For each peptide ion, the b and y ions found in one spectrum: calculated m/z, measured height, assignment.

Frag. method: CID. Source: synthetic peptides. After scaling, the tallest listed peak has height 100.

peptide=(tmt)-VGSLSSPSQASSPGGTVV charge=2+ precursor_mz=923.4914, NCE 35
329.239 3 b1
473.292 1 b3
529.298 62 y6
586.376 13 b4
616.330 18 y7
673.408 16 b5
703.362 8 y8
760.440 42 b6
774.399 10 y9
857.493 16 b7
902.458 4 y10
944.525 8 b8
1072.584 23 b9
1086.543 25 y12
1143.621 35 b10
1173.575 8 y13
1230.653 38 b11
1260.607 4 y14
1317.685 100 b12
1471.759 1 b14
1517.744 1 y17
1528.781 1 b15

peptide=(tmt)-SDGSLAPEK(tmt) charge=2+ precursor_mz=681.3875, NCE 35
317.202 9 b1
376.276 36 y1
432.229 60 b2
489.251 7 b3
505.318 3 y2
523.290 1 y8^2
576.283 21 b4
602.371 100 y3
673.408 37 y4
689.367 24 b5
760.404 85 b6
786.492 8 y5
857.457 2 b7
873.524 5 y6
930.546 69 y7
986.499 22 b8
1045.573 11 y8

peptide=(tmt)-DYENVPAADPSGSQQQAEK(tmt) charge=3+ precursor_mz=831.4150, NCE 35
345.197 3 b1
352.711 1 y4^2
376.276 23 y1
416.740 6 y5^2
480.769 3 y6^2
505.318 18 y2
508.260 1 b2
524.285 4 y7^2
552.796 6 y8^2
576.355 23 y3
596.312 3 y9^2
637.303 4 b3
644.838 61 y10^2
702.352 31 y11^2
704.414 15 y4
737.870 14 y12^2
751.346 9 b4
773.389 2 y13^2
821.915 46 y14^2
850.414 100 b5
871.450 6 y15^2
928.471 4 y16^2
947.467 3 b6
960.531 6 y6
992.992 2 y17^2
1018.504 10 b7
1047.563 4 y7
1074.524 1 y18^2
1089.541 21 b8
1104.585 5 y8
1191.617 2 y9
1204.568 39 b9
1288.669 10 y10
1388.653 4 b11
1403.696 4 y11
1445.675 1 b12
1532.707 2 b13
1660.765 1 b14

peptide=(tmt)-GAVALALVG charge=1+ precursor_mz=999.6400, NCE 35
358.229 3 b2
457.297 8 b3
528.334 14 b4
641.418 27 b5
642.419 1 y7
712.456 50 b6
713.456 3 y8
825.540 82 b7
924.608 100 b8

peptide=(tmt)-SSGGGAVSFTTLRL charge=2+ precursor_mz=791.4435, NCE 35
288.203 3 y2
317.202 10 b1
401.287 6 y3
404.234 9 b2
419.245 2 y7^2
461.256 6 b3
502.335 5 y4
518.277 7 b4
575.299 14 b5
603.382 9 y5
633.346 3 y13^2
646.336 41 b6
725.896 100 b13^2
745.404 52 b7
750.451 9 y6
832.436 29 b8
837.483 24 y7
936.551 14 y8
979.505 16 b9
1007.588 7 y9
1064.610 9 y10
1080.552 16 b10
1121.631 12 y11
1178.653 20 y12
1181.600 10 b11
1265.685 26 y13
1294.684 6 b12

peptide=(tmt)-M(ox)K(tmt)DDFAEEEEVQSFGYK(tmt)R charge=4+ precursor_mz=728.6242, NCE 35
425.249 14 b3^2
482.762 43 b4^2
607.348 14 y8^2
800.912 14 y11^2
845.764 14 y17^3
849.490 14 b3
974.486 100 y14^2
1032.000 43 y15^2

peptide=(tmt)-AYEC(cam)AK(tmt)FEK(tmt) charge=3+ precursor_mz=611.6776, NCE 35
301.207 20 b1
376.276 45 y1
464.271 17 b2
505.318 47 y2
540.845 24 y5^2
591.323 64 b6^2
593.313 47 b3
620.860 68 y6^2
652.387 41 y3
664.857 30 b7^2
685.381 34 y7^2
729.379 67 b8^2
753.344 11 b4
766.913 100 y8^2
824.381 11 b5
1009.645 2 y4
1080.682 1 y5
1240.712 1 y6
1328.707 1 b7

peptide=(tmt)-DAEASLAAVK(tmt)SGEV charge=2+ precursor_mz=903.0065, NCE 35
345.197 29 b1
416.234 16 b2
545.277 62 b3
616.314 32 b4
695.393 2 y12^2
703.346 57 b5
707.919 100 b10^2
730.912 7 y13^2
748.440 66 y5
751.435 28 b11^2
779.946 33 b12^2
816.430 40 b6
844.467 88 b13^2
847.509 37 y6
887.467 32 b7
918.546 51 y7
958.504 60 b8
989.583 64 y8
1057.573 38 b9
1102.667 26 y9
1189.699 38 y10
1260.736 41 y11
1389.779 13 y12
1414.831 1 b10
1460.816 22 y13
1558.884 2 b12

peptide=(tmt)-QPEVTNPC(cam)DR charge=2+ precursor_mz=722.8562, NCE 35
331.140 2 y5^2
358.229 44 b1
544.245 1 y9^2
547.229 10 y4
584.324 13 b3
661.272 4 y5
683.393 9 b4
762.320 8 y6
784.440 5 b5
861.388 13 y7
898.483 23 b6
990.431 2 y8
1087.484 100 y9
1155.567 1 b8
1270.594 14 b9

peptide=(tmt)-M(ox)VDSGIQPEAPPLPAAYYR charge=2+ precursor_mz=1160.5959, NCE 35
591.301 42 b3
735.354 8 b5
740.373 33 y6
848.439 17 b6
976.497 58 b7
1047.562 100 y9
1118.599 25 y10
1202.592 17 b9
1273.630 33 b10
1344.695 75 y12
1472.753 17 y13
1729.891 25 y16